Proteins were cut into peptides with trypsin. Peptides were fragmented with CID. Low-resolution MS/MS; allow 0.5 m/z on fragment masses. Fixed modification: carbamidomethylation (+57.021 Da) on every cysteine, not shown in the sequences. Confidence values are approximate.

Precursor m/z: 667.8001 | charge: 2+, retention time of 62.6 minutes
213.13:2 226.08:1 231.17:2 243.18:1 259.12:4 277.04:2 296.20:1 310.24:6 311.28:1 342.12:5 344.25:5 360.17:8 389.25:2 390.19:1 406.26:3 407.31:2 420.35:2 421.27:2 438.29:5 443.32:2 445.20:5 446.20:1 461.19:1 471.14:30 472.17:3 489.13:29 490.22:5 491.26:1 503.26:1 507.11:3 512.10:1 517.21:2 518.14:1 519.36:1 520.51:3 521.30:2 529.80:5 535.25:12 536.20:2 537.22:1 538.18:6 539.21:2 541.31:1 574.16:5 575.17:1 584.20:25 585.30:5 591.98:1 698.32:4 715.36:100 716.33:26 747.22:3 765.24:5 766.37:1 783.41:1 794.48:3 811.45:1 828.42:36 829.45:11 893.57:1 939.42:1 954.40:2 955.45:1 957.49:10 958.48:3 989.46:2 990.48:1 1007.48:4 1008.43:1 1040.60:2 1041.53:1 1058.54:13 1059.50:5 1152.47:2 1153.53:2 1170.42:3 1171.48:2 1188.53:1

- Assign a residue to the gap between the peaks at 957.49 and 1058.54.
  gap=101.05; residue=threonine (T); residue mass=101.05

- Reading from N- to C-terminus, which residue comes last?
  Lysine (K)

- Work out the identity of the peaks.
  {"310.24": "y2+ +YK", "438.29": "y3+ +Q", "715.36": "y5+ +YN", "828.42": "y6+ +I", "957.49": "y7+ +E", "1058.54": "y8+ +T", "529.80": "y8++", "277.04": "b2+ +EM(ox)", "507.11": "b4+ +TE", "421.27": "y3-NH3+", "535.25": "y4-NH3+", "698.32": "y5-NH3+", "259.12": "b2-H2O+", "360.17": "b3-H2O+", "489.13": "b4-H2O+", "765.24": "b6-H2O+", "1007.48": "b8-H2O+", "1170.42": "b9-H2O+", "536.20": "y4-NH3+ M+1", "716.33": "y5+ M+1", "766.37": "b6-H2O+ M+1", "829.45": "y6+ M+1", "958.48": "y7+ M+1", "1059.50": "y8+ M+1"}

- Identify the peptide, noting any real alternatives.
  1) EM(ox)TEIYNQYK: 99%

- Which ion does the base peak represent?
  Peak m/z 715.36 -> y5+: the last 5 residues (YNQYK), charge 1+.

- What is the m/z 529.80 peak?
  The peak at m/z 529.80 is y8++: the last 8 residues (TEIYNQYK), charge 2+.

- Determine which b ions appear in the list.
  b2 and b4.

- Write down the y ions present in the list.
  y2, y3, y5, y6, y7 and y8.